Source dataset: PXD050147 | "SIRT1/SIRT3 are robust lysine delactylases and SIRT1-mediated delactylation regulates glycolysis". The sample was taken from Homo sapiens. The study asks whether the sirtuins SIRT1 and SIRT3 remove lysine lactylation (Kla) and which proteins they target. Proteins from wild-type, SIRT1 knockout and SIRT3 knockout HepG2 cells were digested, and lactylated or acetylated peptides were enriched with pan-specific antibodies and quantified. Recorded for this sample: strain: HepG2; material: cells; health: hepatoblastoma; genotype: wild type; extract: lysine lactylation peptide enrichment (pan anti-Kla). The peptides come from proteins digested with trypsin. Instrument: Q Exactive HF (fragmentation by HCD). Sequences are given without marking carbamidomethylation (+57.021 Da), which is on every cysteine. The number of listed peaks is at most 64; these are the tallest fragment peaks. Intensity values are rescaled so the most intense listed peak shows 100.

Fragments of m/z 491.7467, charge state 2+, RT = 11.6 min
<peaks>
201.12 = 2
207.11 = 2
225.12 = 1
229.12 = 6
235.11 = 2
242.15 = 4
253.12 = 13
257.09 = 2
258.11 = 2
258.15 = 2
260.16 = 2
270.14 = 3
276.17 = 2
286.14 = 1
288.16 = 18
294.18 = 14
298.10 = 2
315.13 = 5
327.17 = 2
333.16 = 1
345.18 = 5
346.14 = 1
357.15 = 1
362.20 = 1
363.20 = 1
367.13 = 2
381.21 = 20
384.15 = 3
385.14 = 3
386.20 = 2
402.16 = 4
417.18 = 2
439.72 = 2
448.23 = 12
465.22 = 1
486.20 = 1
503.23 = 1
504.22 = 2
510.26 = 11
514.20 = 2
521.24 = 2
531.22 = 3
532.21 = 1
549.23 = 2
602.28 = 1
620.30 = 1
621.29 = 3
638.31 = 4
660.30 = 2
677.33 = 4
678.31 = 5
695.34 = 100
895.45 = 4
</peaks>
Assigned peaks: internal SF-CO at 207.11, internal SF at 235.11, internal QE at 258.11, internal K[Lactyl]G at 258.15, a2 at 260.16, b2-H2O at 270.14, y2-H2O at 276.17, b2 at 288.16, y2 at 294.18, internal GQE at 315.13, b3-H2O at 327.17, b3 at 345.18, y3-H2O at 363.20, y3 at 381.21, internal K[Lactyl]GQ at 386.20, internal GQES at 402.16, y7-NH3 2+ at 439.72, y7 2+ at 448.23, y4 at 510.26, b5 at 602.28, y5-H2O at 620.30, y5-NH3 at 621.29, y5 at 638.31, y6-H2O at 677.33, y6-NH3 at 678.31, y6 at 695.34, y7 at 895.45
Proposed sequence: SK[Lactyl]GQESFK
Posterior probability: 90%
Molecular formula: C42H67N11O16 | Mass error: +2.2 ppm | Backbone bonds with an ion: 6 of 7 | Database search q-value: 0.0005 | Organism: Homo sapiens | Observed mass: 981.479 Da | Residues the ladder does not order: F7-K8